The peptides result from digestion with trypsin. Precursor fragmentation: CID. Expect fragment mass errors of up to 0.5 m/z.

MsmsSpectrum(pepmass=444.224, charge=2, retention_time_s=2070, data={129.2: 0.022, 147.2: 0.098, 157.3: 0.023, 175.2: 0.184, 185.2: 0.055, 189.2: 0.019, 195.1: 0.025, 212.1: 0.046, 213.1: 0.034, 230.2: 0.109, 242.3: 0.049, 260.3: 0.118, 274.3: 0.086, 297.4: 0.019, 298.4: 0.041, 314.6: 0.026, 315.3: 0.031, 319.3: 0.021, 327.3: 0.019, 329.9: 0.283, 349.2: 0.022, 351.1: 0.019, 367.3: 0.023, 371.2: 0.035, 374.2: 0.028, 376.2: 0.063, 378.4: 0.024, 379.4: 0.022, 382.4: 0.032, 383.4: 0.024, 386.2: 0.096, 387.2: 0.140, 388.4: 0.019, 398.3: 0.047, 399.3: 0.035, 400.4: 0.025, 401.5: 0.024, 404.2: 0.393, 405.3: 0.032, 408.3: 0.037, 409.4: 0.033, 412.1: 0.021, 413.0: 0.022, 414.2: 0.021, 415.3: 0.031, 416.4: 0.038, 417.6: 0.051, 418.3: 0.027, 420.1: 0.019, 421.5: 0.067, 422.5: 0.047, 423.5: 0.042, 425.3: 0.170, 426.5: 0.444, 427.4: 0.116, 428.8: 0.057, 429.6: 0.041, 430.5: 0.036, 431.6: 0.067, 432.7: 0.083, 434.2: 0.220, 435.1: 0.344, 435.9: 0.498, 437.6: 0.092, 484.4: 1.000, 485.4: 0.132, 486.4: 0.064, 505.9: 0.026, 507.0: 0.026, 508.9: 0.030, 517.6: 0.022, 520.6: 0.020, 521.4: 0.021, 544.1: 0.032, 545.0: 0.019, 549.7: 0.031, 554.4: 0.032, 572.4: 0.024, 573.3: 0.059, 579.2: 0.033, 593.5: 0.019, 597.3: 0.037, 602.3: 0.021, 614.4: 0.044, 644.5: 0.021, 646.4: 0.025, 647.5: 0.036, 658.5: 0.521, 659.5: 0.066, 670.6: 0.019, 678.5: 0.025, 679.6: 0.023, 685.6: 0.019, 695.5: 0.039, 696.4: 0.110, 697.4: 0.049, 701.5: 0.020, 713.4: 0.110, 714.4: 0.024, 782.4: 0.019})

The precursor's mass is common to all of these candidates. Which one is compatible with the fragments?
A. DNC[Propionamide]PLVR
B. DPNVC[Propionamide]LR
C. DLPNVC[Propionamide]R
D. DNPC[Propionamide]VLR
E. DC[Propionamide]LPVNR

Choice A (DNC[Propionamide]PLVR). Series b and y, matched ions: 12 for A, 6 for B, 6 for C, 8 for D and 5 for E.

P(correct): 90%
Fragment annotation:
  175.2 y1
  212.1 b2-18
  230.2 b2
  274.3 y2
  329.9 y5^2
  376.2 a3
  386.2 b3-18
  387.2 b3-17
  388.4 b3-17 M+1
  404.2 b3
  405.3 b3 M+1
  435.1 precursor-18^2
  484.4 y4
  485.4 y4 M+1
  597.3 b5-17
  614.4 b5
  658.5 y5
  659.5 y5 M+1
  695.5 b6-18
  696.4 b6-17
  697.4 b6-17 M+1
  713.4 b6
  714.4 b6 M+1